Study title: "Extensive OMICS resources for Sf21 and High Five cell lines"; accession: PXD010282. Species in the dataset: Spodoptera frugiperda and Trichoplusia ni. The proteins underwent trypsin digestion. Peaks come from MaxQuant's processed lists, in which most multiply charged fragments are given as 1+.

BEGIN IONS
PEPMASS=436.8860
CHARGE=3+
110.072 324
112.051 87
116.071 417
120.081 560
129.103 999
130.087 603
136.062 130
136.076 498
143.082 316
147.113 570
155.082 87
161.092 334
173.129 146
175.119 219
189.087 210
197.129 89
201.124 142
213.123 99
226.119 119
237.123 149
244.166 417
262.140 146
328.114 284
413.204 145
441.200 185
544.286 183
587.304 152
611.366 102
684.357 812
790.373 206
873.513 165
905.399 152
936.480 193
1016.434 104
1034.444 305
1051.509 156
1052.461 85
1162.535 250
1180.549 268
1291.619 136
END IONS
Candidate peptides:
* KEDLEREFDK - 99%
PTMs: none | Chemical formula: C56H89N15O21 | Monoisotopic mass: 1307.6357 Da | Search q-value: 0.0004 | Precursor neutral mass: 1307.636 Da | Stretches of unproven order: L4-F8
Marked peaks:
129.10 → y1-H2O+
130.09 → y1-NH3+
147.11 → y1+
120.08 → Imm-F
1180.55 → y9+
1162.54 → b9+
936.48 → y7+
1051.51 → y8+
262.14 → y2+